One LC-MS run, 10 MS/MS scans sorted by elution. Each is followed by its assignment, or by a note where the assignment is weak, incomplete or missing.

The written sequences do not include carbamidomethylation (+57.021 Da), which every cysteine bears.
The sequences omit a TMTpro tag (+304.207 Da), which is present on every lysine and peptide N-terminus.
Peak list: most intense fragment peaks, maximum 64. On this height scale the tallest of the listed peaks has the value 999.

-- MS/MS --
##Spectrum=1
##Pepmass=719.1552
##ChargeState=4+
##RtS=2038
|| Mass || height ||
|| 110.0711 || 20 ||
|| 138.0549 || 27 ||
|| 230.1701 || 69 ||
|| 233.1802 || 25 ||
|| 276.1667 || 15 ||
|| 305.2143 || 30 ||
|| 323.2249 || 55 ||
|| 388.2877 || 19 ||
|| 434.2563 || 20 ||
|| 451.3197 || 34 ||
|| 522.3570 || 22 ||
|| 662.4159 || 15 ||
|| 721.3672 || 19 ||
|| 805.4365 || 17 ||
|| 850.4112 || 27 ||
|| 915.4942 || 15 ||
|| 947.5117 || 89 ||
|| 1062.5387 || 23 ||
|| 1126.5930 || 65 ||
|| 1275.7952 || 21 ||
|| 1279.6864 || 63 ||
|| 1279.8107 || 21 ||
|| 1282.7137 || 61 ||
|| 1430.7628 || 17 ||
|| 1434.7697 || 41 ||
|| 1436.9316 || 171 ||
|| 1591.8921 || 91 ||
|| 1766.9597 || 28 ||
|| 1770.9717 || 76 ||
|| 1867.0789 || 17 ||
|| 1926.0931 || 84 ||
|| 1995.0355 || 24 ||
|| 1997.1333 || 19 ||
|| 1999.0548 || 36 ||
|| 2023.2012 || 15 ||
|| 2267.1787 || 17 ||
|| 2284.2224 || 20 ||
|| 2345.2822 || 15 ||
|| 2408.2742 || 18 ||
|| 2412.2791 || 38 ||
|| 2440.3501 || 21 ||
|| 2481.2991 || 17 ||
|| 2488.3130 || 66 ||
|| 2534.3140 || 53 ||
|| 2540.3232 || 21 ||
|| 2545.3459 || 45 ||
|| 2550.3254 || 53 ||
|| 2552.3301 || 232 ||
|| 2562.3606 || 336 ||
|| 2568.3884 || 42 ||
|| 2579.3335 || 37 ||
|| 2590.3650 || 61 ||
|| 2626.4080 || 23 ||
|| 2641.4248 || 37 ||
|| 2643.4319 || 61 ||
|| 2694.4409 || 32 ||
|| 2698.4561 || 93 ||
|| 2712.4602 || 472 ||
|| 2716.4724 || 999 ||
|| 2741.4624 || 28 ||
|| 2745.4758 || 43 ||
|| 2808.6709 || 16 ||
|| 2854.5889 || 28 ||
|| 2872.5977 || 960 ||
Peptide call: ESAEEKPKDAADGE(-18.01)AK, very low, 20%; alternatively ESAEEKPKDAAD(-18.01)GEAK, very low, 20%
Positional isomers that this scan does not fully resolve.
Peak labels for the leading candidate: tag ion = 305.2143, b1 = 434.2563, y1 = 451.3197, y2 = 522.3570, b4 = 721.3672, y5 = 805.4365, b5 = 850.4112, y7 = 947.5117, y8 = 1062.5387, b6 = 1282.7137, y10 = 1591.8921, y15 = 2440.3501

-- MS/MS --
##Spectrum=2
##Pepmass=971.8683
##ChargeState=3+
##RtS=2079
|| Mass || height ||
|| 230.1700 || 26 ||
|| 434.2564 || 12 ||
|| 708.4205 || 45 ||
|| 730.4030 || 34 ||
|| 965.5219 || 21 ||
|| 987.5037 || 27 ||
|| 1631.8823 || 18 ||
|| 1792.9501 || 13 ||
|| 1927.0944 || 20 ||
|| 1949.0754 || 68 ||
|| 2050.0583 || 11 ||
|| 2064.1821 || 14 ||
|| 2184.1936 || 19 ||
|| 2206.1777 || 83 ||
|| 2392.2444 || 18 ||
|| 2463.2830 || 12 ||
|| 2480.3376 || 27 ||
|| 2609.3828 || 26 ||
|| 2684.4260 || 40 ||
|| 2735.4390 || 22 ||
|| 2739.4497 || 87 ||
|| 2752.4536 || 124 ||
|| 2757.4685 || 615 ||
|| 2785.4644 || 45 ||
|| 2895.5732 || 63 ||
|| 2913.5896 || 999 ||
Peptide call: ESAEEKPKDAADGEAK and a sodium ion in place of a proton (+21.982 Da), position not fixed by the fragments, low, 40%
Peak labels: b1 = 434.2564, y4 = 708.4205, y7 = 965.5219, y10 = 1631.8823, b9 = 1949.0754, y11 = 2064.1821, b12 = 2206.1777, b14 = 2392.2444, b15 = 2463.2830, y15 = 2480.3376, precursor = 2913.5896

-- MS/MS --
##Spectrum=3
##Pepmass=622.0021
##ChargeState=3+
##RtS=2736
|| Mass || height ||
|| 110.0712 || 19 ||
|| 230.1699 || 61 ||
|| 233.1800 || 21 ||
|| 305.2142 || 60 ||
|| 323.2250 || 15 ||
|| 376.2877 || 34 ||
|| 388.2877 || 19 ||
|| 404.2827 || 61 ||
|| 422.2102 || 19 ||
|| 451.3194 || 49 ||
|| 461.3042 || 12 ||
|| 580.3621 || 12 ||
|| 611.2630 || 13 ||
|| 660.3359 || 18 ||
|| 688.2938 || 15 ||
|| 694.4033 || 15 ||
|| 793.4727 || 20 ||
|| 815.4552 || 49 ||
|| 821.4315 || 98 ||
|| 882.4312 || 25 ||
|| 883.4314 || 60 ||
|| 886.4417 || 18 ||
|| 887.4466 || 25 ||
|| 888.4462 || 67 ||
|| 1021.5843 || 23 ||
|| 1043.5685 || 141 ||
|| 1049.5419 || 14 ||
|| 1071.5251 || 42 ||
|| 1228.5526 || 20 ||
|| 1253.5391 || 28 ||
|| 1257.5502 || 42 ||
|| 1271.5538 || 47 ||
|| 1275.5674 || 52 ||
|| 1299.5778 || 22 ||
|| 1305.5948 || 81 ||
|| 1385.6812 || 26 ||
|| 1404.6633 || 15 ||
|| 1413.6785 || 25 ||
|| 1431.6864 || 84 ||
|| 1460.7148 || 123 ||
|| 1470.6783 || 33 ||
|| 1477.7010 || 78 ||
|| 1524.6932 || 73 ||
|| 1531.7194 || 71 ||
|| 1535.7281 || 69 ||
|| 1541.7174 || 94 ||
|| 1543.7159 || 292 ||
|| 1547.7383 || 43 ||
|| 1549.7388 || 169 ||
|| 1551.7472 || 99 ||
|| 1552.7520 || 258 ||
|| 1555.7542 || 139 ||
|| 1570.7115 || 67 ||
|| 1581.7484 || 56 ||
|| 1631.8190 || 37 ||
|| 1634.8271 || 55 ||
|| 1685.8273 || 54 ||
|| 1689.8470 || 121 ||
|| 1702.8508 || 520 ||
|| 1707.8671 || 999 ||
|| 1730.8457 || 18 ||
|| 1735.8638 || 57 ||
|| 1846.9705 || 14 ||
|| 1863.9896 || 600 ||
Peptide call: VGGTSDVEVNEK, carrying a sodium ion in place of a proton (+21.982 Da) at an undetermined site, low, 40%
Peak labels: tag ion = 305.2142, a1 = 376.2877, b1 = 404.2827, y1 = 451.3194, b2 = 461.3042, y2 = 580.3621, y3 = 694.4033, y4 = 793.4727, y6 = 1021.5843, b8 = 1071.5251, y10-H2O = 1385.6812, b11 = 1413.6785, y11 = 1460.7148, precursor = 1863.9896

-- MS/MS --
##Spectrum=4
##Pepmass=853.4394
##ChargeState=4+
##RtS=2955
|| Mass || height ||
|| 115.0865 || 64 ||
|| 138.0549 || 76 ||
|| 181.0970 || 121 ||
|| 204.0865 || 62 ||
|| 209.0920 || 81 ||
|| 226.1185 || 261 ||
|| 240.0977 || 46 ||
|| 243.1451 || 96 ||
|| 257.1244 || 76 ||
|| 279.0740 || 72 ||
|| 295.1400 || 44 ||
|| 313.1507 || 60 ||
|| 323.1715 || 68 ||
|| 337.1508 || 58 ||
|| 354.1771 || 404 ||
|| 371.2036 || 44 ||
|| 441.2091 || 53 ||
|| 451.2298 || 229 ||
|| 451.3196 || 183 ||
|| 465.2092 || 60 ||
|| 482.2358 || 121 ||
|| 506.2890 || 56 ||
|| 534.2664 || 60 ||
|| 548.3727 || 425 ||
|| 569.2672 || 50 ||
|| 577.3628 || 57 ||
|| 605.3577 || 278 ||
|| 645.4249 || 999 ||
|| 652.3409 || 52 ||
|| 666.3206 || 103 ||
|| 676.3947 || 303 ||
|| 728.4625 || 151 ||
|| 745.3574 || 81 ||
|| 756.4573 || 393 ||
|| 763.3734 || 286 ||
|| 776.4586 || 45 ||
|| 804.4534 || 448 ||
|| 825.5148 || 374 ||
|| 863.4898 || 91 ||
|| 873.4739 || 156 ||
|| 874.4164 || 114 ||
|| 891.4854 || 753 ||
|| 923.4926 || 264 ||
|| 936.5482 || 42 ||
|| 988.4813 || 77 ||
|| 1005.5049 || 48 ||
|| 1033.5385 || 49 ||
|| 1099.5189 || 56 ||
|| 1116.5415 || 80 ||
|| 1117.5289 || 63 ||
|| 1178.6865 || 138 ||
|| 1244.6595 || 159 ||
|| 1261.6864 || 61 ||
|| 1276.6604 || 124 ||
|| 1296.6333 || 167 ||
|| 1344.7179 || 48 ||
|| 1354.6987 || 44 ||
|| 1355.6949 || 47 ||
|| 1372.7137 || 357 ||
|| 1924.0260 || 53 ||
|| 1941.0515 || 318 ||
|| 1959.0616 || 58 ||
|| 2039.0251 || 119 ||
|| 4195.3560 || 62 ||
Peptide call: GSGVAQSPQQQPPQQPSQPQQPT(+79.97)PPK, very high, 99%
Peak labels: int. PQ = 226.1185, int. QQ = 257.1244, int. PT(+79.97) = 279.0740, int. QSP-H2O = 295.1400, int. QSP = 313.1507, int. QPP = 323.1715, int. PQQ = 354.1771, int. QSPQ = 441.2091, int. QQPP = 451.2298, y1 = 451.3196, int. PQQQ = 482.2358, b3 = 506.2890, y2 = 548.3727, a4 = 577.3628, b4 = 605.3577, y3 = 645.4249, int. PQQPSQ = 666.3206, b5 = 676.3947, y4-H3PO4 = 728.4625, a6 = 776.4586, b6 = 804.4534, y5-H3PO4 = 825.5148, a7 = 863.4898, b7-H2O = 873.4739, b7 = 891.4854, y5 = 923.4926, y6-H2O = 1033.5385, y8-H3PO4 = 1178.6865, b10 = 1244.6595, y8 = 1276.6604, a11 = 1344.7179, b11-H2O = 1354.6987, b11-NH3 = 1355.6949, b11 = 1372.7137, y15-H3PO4 = 1941.0515, y15 = 2039.0251

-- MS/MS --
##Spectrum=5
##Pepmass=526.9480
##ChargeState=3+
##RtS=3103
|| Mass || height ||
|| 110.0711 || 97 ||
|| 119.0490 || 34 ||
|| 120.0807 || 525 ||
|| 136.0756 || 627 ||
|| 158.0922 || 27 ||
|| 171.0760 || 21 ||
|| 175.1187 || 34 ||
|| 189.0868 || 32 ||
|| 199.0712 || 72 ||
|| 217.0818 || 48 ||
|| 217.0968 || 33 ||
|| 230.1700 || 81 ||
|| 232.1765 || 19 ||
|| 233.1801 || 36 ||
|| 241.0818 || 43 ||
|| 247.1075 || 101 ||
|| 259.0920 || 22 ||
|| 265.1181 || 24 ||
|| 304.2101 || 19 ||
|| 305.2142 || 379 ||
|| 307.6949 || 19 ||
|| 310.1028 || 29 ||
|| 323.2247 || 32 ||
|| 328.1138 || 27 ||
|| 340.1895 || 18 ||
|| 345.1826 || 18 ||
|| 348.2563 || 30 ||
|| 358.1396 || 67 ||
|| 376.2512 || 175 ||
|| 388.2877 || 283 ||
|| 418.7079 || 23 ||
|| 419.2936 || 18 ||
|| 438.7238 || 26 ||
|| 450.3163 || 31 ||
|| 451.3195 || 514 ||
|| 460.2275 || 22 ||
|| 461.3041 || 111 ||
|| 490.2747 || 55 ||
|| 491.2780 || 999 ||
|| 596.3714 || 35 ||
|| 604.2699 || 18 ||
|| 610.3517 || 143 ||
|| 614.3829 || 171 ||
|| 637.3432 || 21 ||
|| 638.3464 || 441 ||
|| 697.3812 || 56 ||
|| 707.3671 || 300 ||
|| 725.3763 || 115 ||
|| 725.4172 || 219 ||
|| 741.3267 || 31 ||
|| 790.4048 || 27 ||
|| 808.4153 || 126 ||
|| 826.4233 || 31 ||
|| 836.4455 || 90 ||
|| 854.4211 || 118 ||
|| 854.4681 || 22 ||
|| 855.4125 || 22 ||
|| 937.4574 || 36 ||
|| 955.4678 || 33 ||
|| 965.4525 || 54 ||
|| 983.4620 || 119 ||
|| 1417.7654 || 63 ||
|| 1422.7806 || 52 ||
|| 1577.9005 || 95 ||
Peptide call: ADFSEE(-18.01)YK, high, 85%; alternatively ADFSE(-18.01)EYK, very low, 5%
Positional isomers that this scan does not fully resolve.
Peak labels for the leading candidate: immonium F = 120.0807, immonium Y = 136.0756, int. SE-CO = 189.0868, int. SE-H2O = 199.0712, int. SE = 217.0818, int. EE(-18.01) = 241.0818, tag ion = 305.2142, y2^2 = 307.6949, int. SEE(-18.01)-H2O = 310.1028, int. SEE(-18.01) = 328.1138, a1 = 348.2563, b1 = 376.2512, y1 = 451.3195, b2 = 491.2780, y2-H2O = 596.3714, a3 = 610.3517, y2 = 614.3829, b3 = 638.3464, a4 = 697.3812, b4-H2O = 707.3671, b4 = 725.3763, y3 = 725.4172, a5 = 826.4233, y4-H2O = 836.4455, b5 = 854.4211, a6 = 937.4574, b6 = 965.4525

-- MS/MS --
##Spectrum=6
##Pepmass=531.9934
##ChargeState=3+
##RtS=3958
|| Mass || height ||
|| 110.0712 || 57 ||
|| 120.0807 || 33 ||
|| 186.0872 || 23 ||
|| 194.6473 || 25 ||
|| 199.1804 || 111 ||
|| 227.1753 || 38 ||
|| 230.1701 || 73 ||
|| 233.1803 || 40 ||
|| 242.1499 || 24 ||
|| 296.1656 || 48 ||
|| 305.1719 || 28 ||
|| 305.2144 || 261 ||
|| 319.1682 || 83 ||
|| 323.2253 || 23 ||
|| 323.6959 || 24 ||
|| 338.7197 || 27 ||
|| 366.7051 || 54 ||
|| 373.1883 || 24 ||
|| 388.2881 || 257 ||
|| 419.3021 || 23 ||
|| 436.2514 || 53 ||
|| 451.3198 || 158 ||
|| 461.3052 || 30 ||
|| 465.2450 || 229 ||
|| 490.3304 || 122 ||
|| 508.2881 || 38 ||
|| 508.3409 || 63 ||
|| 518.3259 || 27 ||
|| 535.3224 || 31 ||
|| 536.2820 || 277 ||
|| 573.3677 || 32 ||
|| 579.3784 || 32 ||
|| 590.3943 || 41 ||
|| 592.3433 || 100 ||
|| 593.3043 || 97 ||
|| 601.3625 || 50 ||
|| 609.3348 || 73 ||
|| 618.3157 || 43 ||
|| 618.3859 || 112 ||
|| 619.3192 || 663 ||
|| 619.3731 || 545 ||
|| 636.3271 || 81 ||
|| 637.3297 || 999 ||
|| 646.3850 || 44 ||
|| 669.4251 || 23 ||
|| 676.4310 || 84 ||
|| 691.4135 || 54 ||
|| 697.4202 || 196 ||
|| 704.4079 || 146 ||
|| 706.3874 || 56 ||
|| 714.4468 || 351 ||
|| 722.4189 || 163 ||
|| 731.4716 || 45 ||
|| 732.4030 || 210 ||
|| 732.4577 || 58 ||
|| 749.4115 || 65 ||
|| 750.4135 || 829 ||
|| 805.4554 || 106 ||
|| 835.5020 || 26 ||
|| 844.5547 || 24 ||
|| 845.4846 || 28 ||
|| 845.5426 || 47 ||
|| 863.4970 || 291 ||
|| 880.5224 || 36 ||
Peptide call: no confident match

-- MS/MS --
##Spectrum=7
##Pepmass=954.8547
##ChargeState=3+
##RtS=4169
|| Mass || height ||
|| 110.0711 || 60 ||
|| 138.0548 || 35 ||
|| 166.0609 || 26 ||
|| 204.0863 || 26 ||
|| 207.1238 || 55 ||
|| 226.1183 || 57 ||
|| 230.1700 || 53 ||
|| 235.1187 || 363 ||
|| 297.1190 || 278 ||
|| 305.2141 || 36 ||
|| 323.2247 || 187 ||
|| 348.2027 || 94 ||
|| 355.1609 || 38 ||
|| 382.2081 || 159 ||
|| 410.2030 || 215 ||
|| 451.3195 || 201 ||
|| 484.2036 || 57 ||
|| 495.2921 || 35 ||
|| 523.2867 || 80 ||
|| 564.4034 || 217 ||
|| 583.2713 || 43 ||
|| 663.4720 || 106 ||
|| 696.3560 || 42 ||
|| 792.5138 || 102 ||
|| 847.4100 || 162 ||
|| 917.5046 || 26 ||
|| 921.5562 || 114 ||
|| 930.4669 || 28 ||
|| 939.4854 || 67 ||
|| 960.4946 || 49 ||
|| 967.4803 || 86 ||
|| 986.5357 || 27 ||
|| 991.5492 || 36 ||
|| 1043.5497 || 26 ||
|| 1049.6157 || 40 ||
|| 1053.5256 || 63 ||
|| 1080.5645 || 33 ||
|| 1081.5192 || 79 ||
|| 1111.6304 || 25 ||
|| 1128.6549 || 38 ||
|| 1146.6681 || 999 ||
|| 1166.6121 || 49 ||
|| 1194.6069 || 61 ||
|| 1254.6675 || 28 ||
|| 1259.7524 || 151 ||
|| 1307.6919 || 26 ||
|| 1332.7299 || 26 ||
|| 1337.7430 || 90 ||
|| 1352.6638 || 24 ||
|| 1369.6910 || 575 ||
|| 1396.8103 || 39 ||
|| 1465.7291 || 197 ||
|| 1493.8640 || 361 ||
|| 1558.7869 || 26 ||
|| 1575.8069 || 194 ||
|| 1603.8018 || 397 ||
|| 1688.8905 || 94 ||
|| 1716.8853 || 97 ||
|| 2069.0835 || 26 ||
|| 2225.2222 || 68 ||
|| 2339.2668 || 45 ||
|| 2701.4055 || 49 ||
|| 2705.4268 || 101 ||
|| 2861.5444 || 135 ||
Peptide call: QGQIIN(-17.03)PSEDPHLPQEEVLK, very low, 35%; alternatively Q(-17.03)GQIINPSEDPHLPQEEVLK, very low, 20%; alternatively QGQ(-17.03)IINPSEDPHLPQEEVLK, very low, 20%
Positional isomers that this scan does not fully resolve.
Peak labels for the leading candidate: immonium H = 110.0711, int. PH-CO = 207.1238, int. PQ = 226.1183, int. PH = 235.1187, tag ion = 305.2141, int. PHL = 348.2027, int. PQE = 355.1609, y1 = 451.3195, int. PQEE = 484.2036, y2 = 564.4034, int. PQEEV = 583.2713, y3 = 663.4720, int. PQEEVL = 696.3560, y4 = 792.5138, y5 = 921.5562, y6 = 1049.6157, y7-H2O = 1128.6549, y7 = 1146.6681, b9 = 1254.6675, y8 = 1259.7524, b10-NH3 = 1352.6638, b10 = 1369.6910, y9 = 1396.8103, y10 = 1493.8640, a12 = 1575.8069, b12 = 1603.8018, a13 = 1688.8905, b13 = 1716.8853

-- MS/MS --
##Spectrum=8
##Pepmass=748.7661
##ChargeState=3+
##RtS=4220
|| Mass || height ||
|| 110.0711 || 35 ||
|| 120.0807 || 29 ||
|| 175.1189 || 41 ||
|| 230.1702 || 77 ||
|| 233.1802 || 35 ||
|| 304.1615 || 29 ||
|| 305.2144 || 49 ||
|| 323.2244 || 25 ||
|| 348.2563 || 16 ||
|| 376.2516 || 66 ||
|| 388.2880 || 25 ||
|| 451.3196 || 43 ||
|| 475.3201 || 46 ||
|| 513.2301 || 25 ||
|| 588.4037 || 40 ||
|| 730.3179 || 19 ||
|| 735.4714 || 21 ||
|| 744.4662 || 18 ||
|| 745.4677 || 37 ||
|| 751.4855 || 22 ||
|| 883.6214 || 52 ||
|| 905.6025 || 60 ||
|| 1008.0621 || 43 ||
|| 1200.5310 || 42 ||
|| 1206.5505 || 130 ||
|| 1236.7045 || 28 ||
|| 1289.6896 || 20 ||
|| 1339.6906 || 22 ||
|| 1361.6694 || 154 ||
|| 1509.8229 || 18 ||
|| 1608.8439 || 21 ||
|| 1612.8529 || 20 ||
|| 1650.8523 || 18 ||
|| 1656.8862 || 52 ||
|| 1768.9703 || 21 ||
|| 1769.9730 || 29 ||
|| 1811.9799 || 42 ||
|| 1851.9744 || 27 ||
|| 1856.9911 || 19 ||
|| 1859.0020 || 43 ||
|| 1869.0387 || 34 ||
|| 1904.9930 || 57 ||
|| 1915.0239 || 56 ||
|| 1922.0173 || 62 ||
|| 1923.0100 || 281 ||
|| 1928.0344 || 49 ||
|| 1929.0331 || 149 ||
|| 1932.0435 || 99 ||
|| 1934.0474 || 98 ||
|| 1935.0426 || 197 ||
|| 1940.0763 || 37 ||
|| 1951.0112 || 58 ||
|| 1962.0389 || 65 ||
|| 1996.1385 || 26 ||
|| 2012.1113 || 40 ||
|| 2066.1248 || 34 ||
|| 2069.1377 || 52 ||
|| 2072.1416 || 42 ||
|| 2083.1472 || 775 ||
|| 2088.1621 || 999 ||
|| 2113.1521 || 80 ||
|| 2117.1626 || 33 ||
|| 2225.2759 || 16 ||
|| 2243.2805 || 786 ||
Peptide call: AVLFCLSEDKK with a sodium ion in place of a proton (+21.982 Da) (unlocalised), low, 40%
Peak labels: immonium F = 120.0807, tag ion = 305.2144, a1 = 348.2563, b1 = 376.2516, y1 = 451.3196, b2 = 475.3201, b3 = 588.4037, b4 = 735.4714, y2 = 883.6214, y5 = 1236.7045, b9 = 1361.6694, y7 = 1509.8229, y8 = 1656.8862, y9 = 1769.9730, y10 = 1869.0387

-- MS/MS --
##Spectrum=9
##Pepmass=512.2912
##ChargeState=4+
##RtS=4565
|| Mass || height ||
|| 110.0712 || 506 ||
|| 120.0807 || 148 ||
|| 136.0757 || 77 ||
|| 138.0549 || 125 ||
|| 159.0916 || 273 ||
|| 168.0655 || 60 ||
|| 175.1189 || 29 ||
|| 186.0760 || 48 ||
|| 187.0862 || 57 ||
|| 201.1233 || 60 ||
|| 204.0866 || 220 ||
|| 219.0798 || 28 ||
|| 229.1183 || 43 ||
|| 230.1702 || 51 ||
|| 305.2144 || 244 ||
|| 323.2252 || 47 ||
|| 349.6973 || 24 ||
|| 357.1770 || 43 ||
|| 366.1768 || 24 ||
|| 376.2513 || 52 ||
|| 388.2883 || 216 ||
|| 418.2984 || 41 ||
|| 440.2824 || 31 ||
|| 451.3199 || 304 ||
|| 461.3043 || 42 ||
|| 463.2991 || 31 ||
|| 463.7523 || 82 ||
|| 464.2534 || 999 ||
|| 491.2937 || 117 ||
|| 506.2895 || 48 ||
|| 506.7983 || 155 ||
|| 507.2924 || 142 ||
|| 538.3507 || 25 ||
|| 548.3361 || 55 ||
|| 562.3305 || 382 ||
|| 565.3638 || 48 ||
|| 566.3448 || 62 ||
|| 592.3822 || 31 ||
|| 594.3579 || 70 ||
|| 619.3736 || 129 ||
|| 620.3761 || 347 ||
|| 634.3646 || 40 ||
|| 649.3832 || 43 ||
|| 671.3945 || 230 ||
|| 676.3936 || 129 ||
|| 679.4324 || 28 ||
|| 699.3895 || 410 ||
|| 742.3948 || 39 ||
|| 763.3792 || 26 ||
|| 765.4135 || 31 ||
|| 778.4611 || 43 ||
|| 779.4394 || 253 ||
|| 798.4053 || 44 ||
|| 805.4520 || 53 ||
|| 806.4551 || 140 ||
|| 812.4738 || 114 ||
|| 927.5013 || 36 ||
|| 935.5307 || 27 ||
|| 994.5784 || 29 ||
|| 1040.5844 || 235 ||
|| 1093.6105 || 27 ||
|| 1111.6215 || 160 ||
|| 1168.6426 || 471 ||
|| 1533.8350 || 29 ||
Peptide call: WAHLDIAGVMT(-18.01)NK, moderate, 70%
Peak labels: immonium H = 110.0712, immonium W = 159.0916, int. LD-CO = 201.1233, int. LD = 229.1183, tag ion = 305.2144, int. DIAG = 357.1770, int. HLD = 366.1768, y1 = 451.3199, a1 = 463.2991, b5^2 = 464.2534, b1 = 491.2937, y2-NH3 = 548.3361, b2 = 562.3305, y2 = 565.3638, b9^2 = 634.3646, a3 = 671.3945, b3 = 699.3895, y4 = 779.4394, b4 = 812.4738, b5 = 927.5013, y6 = 935.5307, b6 = 1040.5844, b7-H2O = 1093.6105, b7 = 1111.6215, b8 = 1168.6426

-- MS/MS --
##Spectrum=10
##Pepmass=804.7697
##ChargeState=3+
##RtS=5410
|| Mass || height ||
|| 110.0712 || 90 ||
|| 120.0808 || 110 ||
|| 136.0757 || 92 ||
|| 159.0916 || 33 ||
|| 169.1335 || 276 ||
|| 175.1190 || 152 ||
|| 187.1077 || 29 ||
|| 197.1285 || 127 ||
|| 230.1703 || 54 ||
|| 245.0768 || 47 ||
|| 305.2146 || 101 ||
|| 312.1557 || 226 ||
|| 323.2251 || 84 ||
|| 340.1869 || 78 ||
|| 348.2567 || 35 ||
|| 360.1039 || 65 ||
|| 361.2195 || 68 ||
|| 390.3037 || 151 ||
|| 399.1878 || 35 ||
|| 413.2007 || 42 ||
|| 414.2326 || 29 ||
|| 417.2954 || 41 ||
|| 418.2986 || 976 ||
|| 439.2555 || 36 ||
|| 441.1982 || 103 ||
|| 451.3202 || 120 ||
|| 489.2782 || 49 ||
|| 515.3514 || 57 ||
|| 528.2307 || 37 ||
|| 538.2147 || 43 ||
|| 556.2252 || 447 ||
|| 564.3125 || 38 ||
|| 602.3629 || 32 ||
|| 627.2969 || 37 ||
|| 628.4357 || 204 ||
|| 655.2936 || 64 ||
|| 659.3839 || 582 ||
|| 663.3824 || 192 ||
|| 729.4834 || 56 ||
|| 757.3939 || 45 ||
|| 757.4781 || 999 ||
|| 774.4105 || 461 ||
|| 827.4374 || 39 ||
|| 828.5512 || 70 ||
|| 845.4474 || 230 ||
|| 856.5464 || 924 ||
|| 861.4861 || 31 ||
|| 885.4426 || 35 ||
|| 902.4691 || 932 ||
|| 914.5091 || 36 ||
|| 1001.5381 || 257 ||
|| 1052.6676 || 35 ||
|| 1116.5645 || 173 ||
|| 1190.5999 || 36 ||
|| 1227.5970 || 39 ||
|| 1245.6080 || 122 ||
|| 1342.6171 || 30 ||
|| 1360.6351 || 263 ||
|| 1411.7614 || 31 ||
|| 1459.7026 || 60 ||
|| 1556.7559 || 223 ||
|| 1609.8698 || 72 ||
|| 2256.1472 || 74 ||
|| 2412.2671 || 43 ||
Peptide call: IPLEVPVDEDVGAN(+0.98)GLQSVR, very high, 99%
Peak labels: int. VP-CO = 169.1335, y1 = 175.1190, int. SV = 187.1077, int. VP = 197.1285, int. DE = 245.0768, tag ion = 305.2146, int. PVD = 312.1557, int. PLE = 340.1869, int. DED = 360.1039, y3 = 361.2195, a1 = 390.3037, b1 = 418.2986, int. PLEV = 439.2555, int. PVDE = 441.1982, y4 = 489.2782, b2 = 515.3514, int. PVDED = 556.2252, y5 = 602.3629, b3 = 628.4357, int. PVDEDV = 655.2936, y6 = 659.3839, a4 = 729.4834, b4 = 757.4781, y7 = 774.4105, y8-H2O = 827.4374, a5 = 828.5512, y8 = 845.4474, b5 = 856.5464, y9-NH3 = 885.4426, y9 = 902.4691, y10 = 1001.5381, b7 = 1052.6676, y11 = 1116.5645, y12-H2O = 1227.5970, y12 = 1245.6080, y13-H2O = 1342.6171, y13 = 1360.6351, b10 = 1411.7614, y14 = 1459.7026, y15 = 1556.7559

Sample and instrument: Sample from Rattus norvegicus. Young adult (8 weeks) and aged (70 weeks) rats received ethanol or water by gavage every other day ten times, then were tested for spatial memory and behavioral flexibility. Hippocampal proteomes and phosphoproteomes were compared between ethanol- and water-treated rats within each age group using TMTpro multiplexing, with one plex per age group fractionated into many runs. Recorded for this sample: material: hippocampus; time: young adult (8 weeks old at start); tmt mix: ethanol gavage and water gavage rats; fraction: 17. Proteins were digested with trypsin. Spectrometer: Q Exactive HF.